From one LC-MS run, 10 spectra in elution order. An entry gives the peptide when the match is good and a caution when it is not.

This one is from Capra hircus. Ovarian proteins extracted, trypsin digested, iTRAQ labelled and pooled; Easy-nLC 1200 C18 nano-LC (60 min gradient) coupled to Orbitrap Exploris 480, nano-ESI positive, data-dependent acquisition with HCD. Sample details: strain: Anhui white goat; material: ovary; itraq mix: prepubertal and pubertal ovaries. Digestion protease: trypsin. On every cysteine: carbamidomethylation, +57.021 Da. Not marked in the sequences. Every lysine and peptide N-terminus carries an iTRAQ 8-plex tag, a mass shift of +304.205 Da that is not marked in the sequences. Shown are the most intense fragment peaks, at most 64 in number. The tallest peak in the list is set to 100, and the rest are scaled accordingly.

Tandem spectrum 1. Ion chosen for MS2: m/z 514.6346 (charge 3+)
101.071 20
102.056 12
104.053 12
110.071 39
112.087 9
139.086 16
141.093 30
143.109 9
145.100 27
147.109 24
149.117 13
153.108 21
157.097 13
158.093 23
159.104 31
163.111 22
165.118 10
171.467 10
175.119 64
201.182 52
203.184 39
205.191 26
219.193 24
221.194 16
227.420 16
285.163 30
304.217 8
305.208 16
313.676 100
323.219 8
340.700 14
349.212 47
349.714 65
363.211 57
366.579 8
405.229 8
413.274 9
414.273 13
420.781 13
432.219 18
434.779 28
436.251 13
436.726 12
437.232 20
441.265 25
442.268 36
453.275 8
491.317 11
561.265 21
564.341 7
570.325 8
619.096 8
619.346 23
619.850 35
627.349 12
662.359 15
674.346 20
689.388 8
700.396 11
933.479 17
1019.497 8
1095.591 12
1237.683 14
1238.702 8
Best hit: MKLEQER
Probability correct: 0.95
Calculated monoisotopic mass: 1540.8857 Da | Precursor error: -2.4 ppm | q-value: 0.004
Peak assignments: 101.07 -> Q immonium, 102.06 -> E immonium, 104.05 -> M immonium, 112.09 -> R-NH3 immonium, 158.09 -> y(1)-NH3, 175.12 -> y(1), 432.22 -> y(3), 434.78 -> b(2)++, 436.25 -> b(1), 491.32 -> b(3)++, 561.27 -> y(4), 674.35 -> y(5)

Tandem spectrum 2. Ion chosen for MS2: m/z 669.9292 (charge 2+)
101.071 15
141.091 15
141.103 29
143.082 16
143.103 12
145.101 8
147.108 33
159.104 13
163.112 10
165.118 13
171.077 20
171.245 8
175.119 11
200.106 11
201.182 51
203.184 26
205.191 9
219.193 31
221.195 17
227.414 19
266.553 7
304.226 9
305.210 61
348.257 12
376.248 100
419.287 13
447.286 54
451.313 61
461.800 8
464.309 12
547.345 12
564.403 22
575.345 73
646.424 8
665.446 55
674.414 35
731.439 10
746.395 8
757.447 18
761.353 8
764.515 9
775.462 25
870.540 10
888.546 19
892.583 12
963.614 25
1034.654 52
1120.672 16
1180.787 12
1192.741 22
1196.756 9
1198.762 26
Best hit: AAQVTIK
Probability correct: 0.50
Lower-ranked matches: AAQVTLK [0.50]
Peak assignments, assuming the first: 101.07 -> Q immonium, 305.21 -> intact tag, 348.26 -> a(1), 376.25 -> b(1), 419.29 -> a(2), 447.29 -> b(2), 451.31 -> y(1), 547.35 -> a(3), 564.40 -> y(2), 575.35 -> b(3), 665.45 -> y(3), 674.41 -> b(4), 757.45 -> b(5)-H2O, 764.52 -> y(4), 775.46 -> b(5), 870.54 -> b(6)-H2O, 888.55 -> b(6), 892.58 -> y(5), 963.61 -> y(6)

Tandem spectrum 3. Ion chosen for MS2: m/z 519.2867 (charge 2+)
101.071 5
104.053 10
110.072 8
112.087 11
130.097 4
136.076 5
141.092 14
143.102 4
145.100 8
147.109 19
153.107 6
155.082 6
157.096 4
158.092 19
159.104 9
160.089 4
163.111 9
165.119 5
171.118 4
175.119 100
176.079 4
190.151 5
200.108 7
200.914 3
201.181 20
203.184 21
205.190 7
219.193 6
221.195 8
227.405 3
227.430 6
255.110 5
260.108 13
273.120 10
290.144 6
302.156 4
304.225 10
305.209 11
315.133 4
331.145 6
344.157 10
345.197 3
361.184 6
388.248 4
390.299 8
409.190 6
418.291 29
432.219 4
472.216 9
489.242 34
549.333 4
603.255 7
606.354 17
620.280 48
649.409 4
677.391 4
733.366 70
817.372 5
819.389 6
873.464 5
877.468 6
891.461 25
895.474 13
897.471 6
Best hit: IMGAADR
Probability correct: 0.99
Calculated monoisotopic mass: 1036.5642 Da | Precursor error: -5.2 ppm | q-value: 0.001
Peak assignments: 104.05 -> M immonium, 112.09 -> R-NH3 immonium, 158.09 -> y(1)-NH3, 175.12 -> y(1), 260.11 -> internal-MGA, 273.12 -> y(2)-NH3, 290.14 -> y(2), 305.21 -> intact tag, 344.16 -> y(3)-NH3, 361.18 -> y(3), 390.30 -> a(1), 418.29 -> b(1), 432.22 -> y(4), 472.22 -> y(5)-NH3, 489.24 -> y(5), 549.33 -> b(2), 603.26 -> y(6)-NH3, 606.35 -> b(3), 620.28 -> y(6), 677.39 -> b(4)

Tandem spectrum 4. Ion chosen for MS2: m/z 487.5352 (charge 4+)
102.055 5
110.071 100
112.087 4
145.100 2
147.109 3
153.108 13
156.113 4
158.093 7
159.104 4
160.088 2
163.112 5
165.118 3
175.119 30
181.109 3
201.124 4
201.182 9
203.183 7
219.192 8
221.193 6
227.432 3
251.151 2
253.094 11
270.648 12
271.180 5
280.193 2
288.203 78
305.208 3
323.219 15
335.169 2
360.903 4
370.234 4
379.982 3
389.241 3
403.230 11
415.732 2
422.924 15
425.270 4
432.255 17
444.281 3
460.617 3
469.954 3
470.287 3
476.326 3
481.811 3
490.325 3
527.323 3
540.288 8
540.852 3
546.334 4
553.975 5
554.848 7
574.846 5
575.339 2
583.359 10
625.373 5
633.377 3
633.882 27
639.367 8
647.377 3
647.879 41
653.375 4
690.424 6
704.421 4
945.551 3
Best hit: SGNLDKALDHLR
Probability correct: 0.90
Calculated monoisotopic mass: 1946.1159 Da | Precursor error: -2.1 ppm | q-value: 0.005
Peak assignments: 110.07 -> H immonium, 112.09 -> R-NH3 immonium, 158.09 -> y(1)-NH3, 175.12 -> y(1), 251.15 -> internal-HL, 253.09 -> internal-DH, 270.65 -> y(4)++, 271.18 -> y(2)-NH3, 288.20 -> y(2), 425.27 -> y(3), 540.29 -> y(4), 553.98 -> b(10)+++, 639.37 -> b(7)-NH3++, 647.88 -> b(7)++, 653.38 -> y(5), 704.42 -> b(8)++

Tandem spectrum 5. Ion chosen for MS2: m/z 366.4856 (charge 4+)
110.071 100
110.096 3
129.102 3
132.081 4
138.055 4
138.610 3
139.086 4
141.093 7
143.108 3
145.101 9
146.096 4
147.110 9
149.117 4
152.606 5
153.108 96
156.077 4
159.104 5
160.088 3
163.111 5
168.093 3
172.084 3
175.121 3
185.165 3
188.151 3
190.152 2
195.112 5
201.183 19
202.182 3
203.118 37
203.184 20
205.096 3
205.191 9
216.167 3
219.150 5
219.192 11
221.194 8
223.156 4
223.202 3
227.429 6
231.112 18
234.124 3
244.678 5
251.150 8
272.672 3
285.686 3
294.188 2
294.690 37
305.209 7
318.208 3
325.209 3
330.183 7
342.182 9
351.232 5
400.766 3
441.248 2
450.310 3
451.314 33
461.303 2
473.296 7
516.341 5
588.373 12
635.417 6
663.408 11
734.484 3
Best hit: LTSGVLHK
Probability correct: 0.90
Calculated monoisotopic mass: 1461.9129 Da | Precursor error: +0.3 ppm | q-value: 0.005
Peak assignments: 110.07 -> H immonium, 294.69 -> y(2)++, 305.21 -> intact tag, 351.23 -> y(3)++, 400.77 -> y(4)++, 451.31 -> y(1), 588.37 -> y(2)

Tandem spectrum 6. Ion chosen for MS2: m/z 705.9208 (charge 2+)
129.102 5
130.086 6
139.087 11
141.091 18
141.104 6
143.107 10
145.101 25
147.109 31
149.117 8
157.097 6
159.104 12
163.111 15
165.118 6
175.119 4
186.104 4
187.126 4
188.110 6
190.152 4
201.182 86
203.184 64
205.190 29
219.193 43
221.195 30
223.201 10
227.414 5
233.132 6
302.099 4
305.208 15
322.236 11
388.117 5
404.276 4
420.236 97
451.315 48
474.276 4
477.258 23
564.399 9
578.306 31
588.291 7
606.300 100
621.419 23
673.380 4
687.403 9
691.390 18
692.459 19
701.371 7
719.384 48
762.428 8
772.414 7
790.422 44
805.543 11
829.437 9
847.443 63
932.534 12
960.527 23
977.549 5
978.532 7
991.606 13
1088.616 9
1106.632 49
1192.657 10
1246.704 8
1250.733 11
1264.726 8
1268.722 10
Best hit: DGELAGLK
Probability correct: 0.99
Calculated monoisotopic mass: 1409.8340 Da | Precursor error: -4.9 ppm | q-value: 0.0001
Peak assignments: 305.21 -> intact tag, 420.24 -> b(1), 451.32 -> y(1), 477.26 -> b(2), 564.40 -> y(2), 578.31 -> a(3), 588.29 -> b(3)-H2O, 606.30 -> b(3), 621.42 -> y(3), 691.39 -> a(4), 692.46 -> y(4), 701.37 -> b(4)-H2O, 719.38 -> b(4), 762.43 -> a(5), 772.41 -> b(5)-H2O, 790.42 -> b(5), 805.54 -> y(5), 829.44 -> b(6)-H2O, 847.44 -> b(6), 932.53 -> a(7), 960.53 -> b(7), 991.61 -> y(7)

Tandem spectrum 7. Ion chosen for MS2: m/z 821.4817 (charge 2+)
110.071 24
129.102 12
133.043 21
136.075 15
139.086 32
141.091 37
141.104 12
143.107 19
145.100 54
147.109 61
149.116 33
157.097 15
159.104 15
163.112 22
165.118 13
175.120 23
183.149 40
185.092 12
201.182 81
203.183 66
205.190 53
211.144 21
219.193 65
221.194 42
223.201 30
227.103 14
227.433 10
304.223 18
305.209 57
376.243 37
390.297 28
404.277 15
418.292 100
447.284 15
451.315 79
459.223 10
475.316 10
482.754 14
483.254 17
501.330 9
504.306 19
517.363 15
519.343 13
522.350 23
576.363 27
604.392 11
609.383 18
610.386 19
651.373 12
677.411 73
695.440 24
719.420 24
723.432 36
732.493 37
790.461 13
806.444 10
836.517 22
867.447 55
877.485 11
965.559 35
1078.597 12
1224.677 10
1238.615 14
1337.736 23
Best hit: ITGFLEPEK
Probability correct: 0.99
Calculated monoisotopic mass: 1640.9599 Da | Precursor error: -6.7 ppm | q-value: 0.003
Peak assignments: 390.30 -> a(1), 418.29 -> b(1), 451.32 -> y(1), 501.33 -> b(2)-H2O, 519.34 -> b(2), 576.36 -> b(3), 677.41 -> y(3), 695.44 -> a(4), 723.43 -> b(4), 806.44 -> y(4), 836.52 -> b(5), 965.56 -> b(6), 1224.68 -> y(8)

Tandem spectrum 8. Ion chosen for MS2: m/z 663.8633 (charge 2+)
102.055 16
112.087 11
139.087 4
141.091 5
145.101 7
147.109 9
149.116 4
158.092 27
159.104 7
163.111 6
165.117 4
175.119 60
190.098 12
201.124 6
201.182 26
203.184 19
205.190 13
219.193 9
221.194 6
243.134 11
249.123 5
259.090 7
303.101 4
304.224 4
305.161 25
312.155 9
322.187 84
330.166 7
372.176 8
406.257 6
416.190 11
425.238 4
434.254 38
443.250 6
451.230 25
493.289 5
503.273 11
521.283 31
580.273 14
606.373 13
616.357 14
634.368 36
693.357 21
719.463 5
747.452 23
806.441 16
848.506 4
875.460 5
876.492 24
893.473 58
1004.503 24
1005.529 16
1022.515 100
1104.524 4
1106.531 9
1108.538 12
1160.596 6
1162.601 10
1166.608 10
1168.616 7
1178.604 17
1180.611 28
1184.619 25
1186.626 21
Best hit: ESLLEEFR
Probability correct: 0.99
Calculated monoisotopic mass: 1325.7134 Da | Precursor error: -1.0 ppm | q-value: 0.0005
Peak assignments: 102.06 -> E immonium, 112.09 -> R-NH3 immonium, 158.09 -> y(1)-NH3, 175.12 -> y(1), 201.12 -> internal-SL, 243.13 -> internal-LE, 259.09 -> internal-EE, 305.16 -> y(2)-NH3, 322.19 -> y(2), 372.18 -> internal-LEE, 406.26 -> a(1), 434.25 -> b(1), 443.25 -> internal-SLLE, 451.23 -> y(3), 493.29 -> a(2), 503.27 -> b(2)-H2O, 521.28 -> b(2), 580.27 -> y(4), 606.37 -> a(3), 616.36 -> b(3)-H2O, 634.37 -> b(3), 693.36 -> y(5), 719.46 -> a(4), 747.45 -> b(4), 806.44 -> y(6), 848.51 -> a(5), 875.46 -> y(7)-H2O, 876.49 -> b(5), 893.47 -> y(7)

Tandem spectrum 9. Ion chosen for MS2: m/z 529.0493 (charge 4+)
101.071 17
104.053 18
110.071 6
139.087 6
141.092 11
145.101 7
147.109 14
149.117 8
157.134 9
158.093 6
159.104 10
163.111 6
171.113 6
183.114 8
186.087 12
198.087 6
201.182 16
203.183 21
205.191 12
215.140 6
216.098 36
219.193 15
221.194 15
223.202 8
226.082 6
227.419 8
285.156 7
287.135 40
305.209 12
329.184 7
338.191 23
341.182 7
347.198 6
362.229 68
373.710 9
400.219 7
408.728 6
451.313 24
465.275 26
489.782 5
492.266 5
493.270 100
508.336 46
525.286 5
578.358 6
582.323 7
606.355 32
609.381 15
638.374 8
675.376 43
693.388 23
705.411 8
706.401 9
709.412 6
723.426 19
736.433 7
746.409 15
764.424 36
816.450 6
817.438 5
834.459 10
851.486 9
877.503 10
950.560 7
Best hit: GMLSAITNAVQNTGK
Probability correct: 0.99
Calculated monoisotopic mass: 2112.1822 Da | Precursor error: -6.7 ppm | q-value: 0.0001
Peak assignments: 101.07 -> Q immonium, 104.05 -> M immonium, 158.09 -> internal-NA-CO, 171.11 -> internal-AV, 186.09 -> internal-NA, 198.09 -> internal-TN-H2O, 216.10 -> internal-TN, 285.16 -> internal-NAV, 287.14 -> internal-TNA, 305.21 -> intact tag, 362.23 -> b(1), 400.22 -> internal-AITN, 451.31 -> y(1), 465.28 -> a(2), 493.27 -> b(2), 508.34 -> y(2), 578.36 -> a(3), 606.36 -> b(3), 609.38 -> y(3), 675.38 -> y(10)++, 693.39 -> b(4), 705.41 -> y(4)-H2O, 706.40 -> y(4)-NH3, 723.43 -> y(4), 746.41 -> b(5)-H2O, 764.42 -> b(5), 834.46 -> y(5)-NH3, 851.49 -> y(5), 877.50 -> b(6), 950.56 -> y(6)

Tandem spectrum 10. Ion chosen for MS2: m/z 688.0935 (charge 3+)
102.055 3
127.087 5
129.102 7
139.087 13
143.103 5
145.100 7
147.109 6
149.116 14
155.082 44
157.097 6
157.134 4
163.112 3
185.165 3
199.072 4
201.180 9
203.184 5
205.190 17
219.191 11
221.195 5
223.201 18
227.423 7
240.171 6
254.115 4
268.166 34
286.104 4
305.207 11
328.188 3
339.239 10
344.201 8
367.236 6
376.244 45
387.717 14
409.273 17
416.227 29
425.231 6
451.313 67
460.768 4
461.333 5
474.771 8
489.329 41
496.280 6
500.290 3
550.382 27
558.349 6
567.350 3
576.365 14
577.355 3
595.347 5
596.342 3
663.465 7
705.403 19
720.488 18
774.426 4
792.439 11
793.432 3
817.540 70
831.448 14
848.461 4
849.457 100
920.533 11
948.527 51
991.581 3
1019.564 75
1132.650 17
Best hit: AISESGVALIPGLVK
Probability correct: 0.99
Calculated monoisotopic mass: 2061.2659 Da | Precursor error: -3.5 ppm | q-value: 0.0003
Peak assignments: 102.06 -> E immonium, 127.09 -> internal-PG-CO, 129.10 -> internal-GV-CO, 155.08 -> internal-PG, 157.10 -> internal-GV, 268.17 -> internal-IPG, 376.24 -> b(1), 409.27 -> y(5)++, 451.31 -> y(1), 461.33 -> a(2), 489.33 -> b(2), 550.38 -> y(2), 558.35 -> b(3)-H2O, 576.37 -> b(3), 663.47 -> y(3), 705.40 -> b(4), 720.49 -> y(4), 774.43 -> b(5)-H2O, 792.44 -> b(5), 817.54 -> y(5), 831.45 -> b(6)-H2O, 849.46 -> b(6), 920.53 -> a(7), 948.53 -> b(7), 1019.56 -> b(8), 1132.65 -> b(9)